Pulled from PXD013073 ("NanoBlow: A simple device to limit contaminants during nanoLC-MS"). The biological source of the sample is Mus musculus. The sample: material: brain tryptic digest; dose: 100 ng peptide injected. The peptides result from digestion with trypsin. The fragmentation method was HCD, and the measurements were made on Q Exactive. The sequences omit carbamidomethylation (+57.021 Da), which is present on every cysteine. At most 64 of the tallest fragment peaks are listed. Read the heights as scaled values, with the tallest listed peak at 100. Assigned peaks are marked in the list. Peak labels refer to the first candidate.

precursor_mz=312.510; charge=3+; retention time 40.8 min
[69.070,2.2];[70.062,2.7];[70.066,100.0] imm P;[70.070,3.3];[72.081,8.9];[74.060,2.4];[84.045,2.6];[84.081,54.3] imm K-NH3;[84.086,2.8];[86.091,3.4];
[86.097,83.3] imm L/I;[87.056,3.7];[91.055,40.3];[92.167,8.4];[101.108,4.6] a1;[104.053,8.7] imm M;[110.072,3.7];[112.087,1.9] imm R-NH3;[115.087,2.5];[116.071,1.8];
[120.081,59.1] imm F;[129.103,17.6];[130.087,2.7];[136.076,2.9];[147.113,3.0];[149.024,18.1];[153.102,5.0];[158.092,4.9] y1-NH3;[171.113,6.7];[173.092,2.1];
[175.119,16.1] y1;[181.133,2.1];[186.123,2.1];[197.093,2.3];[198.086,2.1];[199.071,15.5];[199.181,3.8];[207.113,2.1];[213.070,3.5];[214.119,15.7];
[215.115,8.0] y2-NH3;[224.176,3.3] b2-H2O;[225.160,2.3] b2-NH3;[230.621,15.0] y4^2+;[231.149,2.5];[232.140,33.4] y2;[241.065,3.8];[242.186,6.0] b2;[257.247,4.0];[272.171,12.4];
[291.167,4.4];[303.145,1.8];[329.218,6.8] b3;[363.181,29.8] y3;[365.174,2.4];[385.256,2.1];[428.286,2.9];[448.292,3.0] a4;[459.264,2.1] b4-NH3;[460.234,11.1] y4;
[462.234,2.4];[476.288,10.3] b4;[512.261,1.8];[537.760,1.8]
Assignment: KLSFPMGR
Confidence in the match: very strong
Modifications: none
Theoretical neutral mass: 934.5059 Da
Intensity explained: 66%